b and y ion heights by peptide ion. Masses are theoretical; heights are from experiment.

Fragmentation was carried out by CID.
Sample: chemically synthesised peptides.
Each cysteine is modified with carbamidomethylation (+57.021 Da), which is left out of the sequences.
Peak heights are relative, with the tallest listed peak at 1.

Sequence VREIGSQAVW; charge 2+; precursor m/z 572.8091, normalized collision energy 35
205.0972 ... 0.30 <y1+>
256.1768 ... 0.02 <b2+>
304.1656 ... 0.09 <y2+>
375.2027 ... 0.02 <y3+>
385.2194 ... 0.06 <b3+>
421.2299 ... 0.22 <b8++>
470.7642 ... 0.54 <b9++>
498.3035 ... 0.08 <b4+>
503.2613 ... 0.03 <y4+>
555.3250 ... 0.13 <b5+>
642.3569 ... 0.03 <b6+>
647.3148 ... 0.03 <y6+>
760.3988 ... 0.02 <y7+>
770.4155 ... 0.07 <b7+>
841.4526 ... 0.29 <b8+>
889.4414 ... 0.01 <y8+>
940.5211 ... 1.00 <b9+>

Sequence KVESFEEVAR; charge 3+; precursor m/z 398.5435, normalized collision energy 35
173.1159 ... 0.05 <y3++>
175.1190 ... 0.13 <y1+>
222.6263 ... 0.03 <b4++>
228.1707 ... 0.09 <b2+>
237.6372 ... 0.11 <y4++>
246.1561 ... 0.40 <y2+>
296.1605 ... 0.12 <b5++>
302.1585 ... 0.18 <y5++>
345.2245 ... 0.46 <y3+>
357.2133 ... 0.19 <b3+>
360.6818 ... 0.84 <b6++>
375.6927 ... 0.02 <y6++>
419.2087 ... 0.06 <y7++>
425.2031 ... 0.50 <b7++>
444.2453 ... 0.14 <b4+>
474.2671 ... 1.00 <y4+>
483.7300 ... 0.06 <y8++>
510.2558 ... 0.06 <b9++>
533.2642 ... 0.02 <y9++>
591.3137 ... 0.38 <b5+>
603.3097 ... 0.15 <y5+>
720.3563 ... 0.18 <b6+>
849.3989 ... 0.10 <b7+>

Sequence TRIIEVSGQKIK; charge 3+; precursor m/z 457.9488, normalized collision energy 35
129.5817 ... 0.01 <b2++>
130.6021 ... 0.01 <y2++>
147.1128 ... 0.05 <y1+>
186.1237 ... 0.01 <b3++>
242.6657 ... 0.03 <b4++>
258.1561 ... 0.04 <b2+>
260.1969 ... 0.05 <y2+>
287.1896 ... 0.05 <y5++>
307.1870 ... 0.08 <b5++>
330.7056 ... 0.24 <y6++>
356.7213 ... 0.05 <b6++>
371.2401 ... 0.11 <b3+>
380.2398 ... 0.26 <y7++>
388.2918 ... 0.04 <y3+>
400.2372 ... 0.27 <b7++>
428.7480 ... 0.03 <b8++>
444.7611 ... 0.03 <y8++>
484.3242 ... 0.13 <b4+>
492.7773 ... 0.01 <b9++>
501.3031 ... 0.02 <y9++>
516.3504 ... 0.06 <y4+>
556.8248 ... 0.07 <b10++>
557.8452 ... 0.05 <y10++>
573.3719 ... 0.56 <y5+>
613.3668 ... 1.00 <b5+>
635.8957 ... 0.02 <y11++>
660.4039 ... 0.43 <y6+>
712.4352 ... 0.21 <b6+>
759.4723 ... 0.08 <y7+>
799.4672 ... 0.02 <b7+>
888.5149 ... 0.01 <y8+>
984.5472 ... 0.02 <b9+>

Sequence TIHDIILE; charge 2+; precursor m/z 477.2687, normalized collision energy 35
148.0604 ... 0.28 <y1+>
215.1390 ... 0.02 <b2+>
261.1445 ... 0.59 <y2+>
347.2001 ... 0.02 <b6++>
352.1979 ... 0.01 <b3+>
370.2029 ... 0.01 <y6++>
374.2286 ... 0.07 <y3+>
403.7422 ... 0.25 <b7++>
426.7449 ... 0.02 <y7++>
580.3090 ... 0.12 <b5+>
602.3396 ... 0.01 <y5+>
693.3930 ... 0.84 <b6+>
739.3985 ... 0.03 <y6+>
806.4771 ... 1.00 <b7+>

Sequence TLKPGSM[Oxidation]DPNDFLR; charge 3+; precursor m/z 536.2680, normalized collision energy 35
175.1190 ... 0.01 <y1+>
215.1390 ... 0.08 <b2+>
288.2030 ... 0.02 <y2+>
343.2340 ... 0.03 <b3+>
366.1915 ... 0.02 <b7++>
381.2007 ... 0.26 <y6++>
423.7049 ... 0.08 <b8++>
435.2714 ... 0.06 <y3+>
438.7141 ... 0.06 <y7++>
472.2313 ... 0.03 <b9++>
497.3082 ... 0.02 <b5+>
512.2318 ... 0.03 <y8++>
529.2527 ... 0.02 <b10++>
550.2984 ... 0.04 <y4+>
584.3402 ... 0.02 <b6+>
586.7662 ... 0.02 <b11++>
632.7850 ... 0.37 <y11++>
660.3005 ... 0.01 <b12++>
664.3413 ... 0.06 <y5+>
696.8325 ... 1.00 <y12++>
731.3756 ... 0.05 <b7+>
753.3745 ... 0.06 <y13++>
761.3940 ... 0.18 <y6+>
846.4026 ... 0.12 <b8+>
876.4210 ... 0.05 <y7+>

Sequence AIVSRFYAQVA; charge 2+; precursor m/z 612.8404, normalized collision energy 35
189.1234 ... 0.02 <y2+>
284.1969 ... 0.01 <b3+>
317.1819 ... 0.03 <y3+>
371.2289 ... 0.05 <b4+>
388.2191 ... 0.05 <y4+>
454.7531 ... 0.02 <b8++>
471.2456 ... 0.01 <y8++>
518.7823 ... 0.49 <b9++>
520.7798 ... 0.05 <y9++>
527.3300 ... 0.04 <b5+>
551.2824 ... 0.03 <y5+>
568.3166 ... 1.00 <b10++>
577.3218 ... 0.08 <y10++>
674.3984 ... 0.03 <b6+>
698.3508 ... 0.01 <y6+>
837.4617 ... 0.17 <b7+>
854.4519 ... 0.03 <y7+>
908.4988 ... 0.11 <b8+>
941.4839 ... 0.02 <y8+>
1036.5575 ... 0.22 <b9+>
1040.5524 ... 0.02 <y9+>

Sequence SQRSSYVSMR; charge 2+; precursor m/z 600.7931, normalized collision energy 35
175.1190 ... 0.12 <y1+>
216.0979 ... 0.11 <b2+>
306.1594 ... 0.09 <y2+>
355.1668 ... 0.05 <b6++>
372.1990 ... 0.18 <b3+>
393.1915 ... 0.28 <y3+>
404.7010 ... 0.02 <b7++>
415.1973 ... 0.07 <y7++>
448.2170 ... 0.03 <b8++>
459.2310 ... 0.08 <b4+>
492.2599 ... 0.23 <y4+>
493.2478 ... 0.28 <y8++>
513.7373 ... 0.02 <b9++>
546.2631 ... 0.06 <b5+>
557.2771 ... 0.27 <y9++>
655.3232 ... 0.17 <y5+>
709.3264 ... 0.16 <b6+>
742.3552 ... 0.36 <y6+>
808.3948 ... 0.56 <b7+>
829.3873 ... 1.00 <y7+>
895.4268 ... 0.33 <b8+>
1026.4673 ... 0.51 <b9+>

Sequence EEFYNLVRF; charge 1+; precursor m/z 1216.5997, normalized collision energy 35
406.1609 ... 0.03 <b3+>
421.2558 ... 0.01 <y3+>
534.3398 ... 0.04 <y4+>
648.3828 ... 0.09 <y5+>
796.3512 ... 0.05 <b6+>
811.4461 ... 0.13 <y6+>
895.4196 ... 0.05 <b7+>
958.5145 ... 1.00 <y7+>
1051.5208 ... 0.47 <b8+>
1087.5571 ... 0.47 <y8+>

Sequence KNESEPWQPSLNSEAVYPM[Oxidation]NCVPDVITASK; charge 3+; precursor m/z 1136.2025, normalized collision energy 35
406.2296 ... 0.07 <y4+>
459.2198 ... 0.01 <b4+>
519.3137 ... 0.05 <y5+>
588.2624 ... 0.15 <b5+>
602.3055 ... 0.01 <y11++>
618.3821 ... 0.08 <y6+>
685.3151 ... 0.02 <b6+>
724.3496 ... 0.96 <y13++>
733.4091 ... 0.06 <y7+>
805.8813 ... 0.64 <y14++>
813.8734 ... 0.02 <b14++>
830.4618 ... 0.60 <y8+>
849.3919 ... 0.06 <b15++>
855.4155 ... 0.05 <y15++>
871.3945 ... 0.11 <b7+>
890.9340 ... 0.12 <y16++>
898.9261 ... 0.21 <b16++>
929.5302 ... 0.12 <y9+>
955.4553 ... 0.05 <y17++>
980.4578 ... 0.56 <b17++>
999.4531 ... 0.76 <b8+>
1028.9841 ... 0.01 <b18++>
1055.9928 ... 0.09 <y19++>
1089.5609 ... 0.14 <y10+>
1096.5059 ... 0.08 <b9+>
1102.5018 ... 0.06 <b19++>
1112.5349 ... 0.04 <y20++>
1159.5233 ... 0.02 <b20++>
1203.6038 ... 0.08 <y11+>
1204.5773 ... 1.00 <y22++>
1239.5387 ... 0.04 <b21++>
1268.6066 ... 0.12 <y23++>
1289.0729 ... 0.04 <b22++>
1296.6219 ... 0.05 <b11+>
1350.6392 ... 0.04 <y12+>
1361.6462 ... 0.02 <y24++>
1410.6648 ... 0.54 <b12+>
1447.6920 ... 0.79 <y13+>
1497.6969 ... 0.02 <b13+>
1501.1890 ... 0.13 <b26++>
1551.7128 ... 0.04 <b27++>
1582.7312 ... 0.02 <y28++>
1587.2313 ... 0.07 <b28++>
1610.7552 ... 0.24 <y14+>
1626.7395 ... 0.04 <b14+>
1630.7473 ... 0.02 <b29++>
1639.7527 ... 0.08 <y29++>
1697.7766 ... 0.06 <b15+>
1709.8237 ... 0.04 <y15+>
1780.8608 ... 0.05 <y16+>
1796.8450 ... 0.20 <b16+>
1959.9083 ... 0.18 <b17+>

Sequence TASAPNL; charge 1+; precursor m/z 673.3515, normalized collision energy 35
246.1448 ... 0.03 <y2+>
343.1976 ... 1.00 <y3+>
414.2347 ... 0.08 <y4+>
428.2140 ... 0.01 <b5+>
501.2667 ... 0.11 <y5+>
542.2569 ... 0.07 <b6+>

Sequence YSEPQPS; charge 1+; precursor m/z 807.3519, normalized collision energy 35
331.1612 ... 0.02 <y3+>
380.1452 ... 0.04 <b3+>
428.2140 ... 1.00 <y4+>
477.1980 ... 0.02 <b4+>
557.2566 ... 0.08 <y5+>
605.2566 ... 1.00 <b5+>
644.2886 ... 0.12 <y6+>
702.3093 ... 0.07 <b6+>

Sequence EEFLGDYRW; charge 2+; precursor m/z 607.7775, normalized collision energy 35
205.0972 ... 0.05 <y1+>
259.0925 ... 0.05 <b2+>
361.1983 ... 0.13 <y2+>
405.2007 ... 0.02 <y6++>
406.1609 ... 0.09 <b3+>
478.7349 ... 0.15 <y7++>
505.7325 ... 0.02 <b8++>
519.2449 ... 0.08 <b4+>
524.2616 ... 0.27 <y3+>
576.2664 ... 0.02 <b5+>
639.2885 ... 0.14 <y4+>
691.2933 ... 0.03 <b6+>
696.3100 ... 1.00 <y5+>
809.3940 ... 0.20 <y6+>
956.4625 ... 0.13 <y7+>
1010.4578 ... 0.06 <b8+>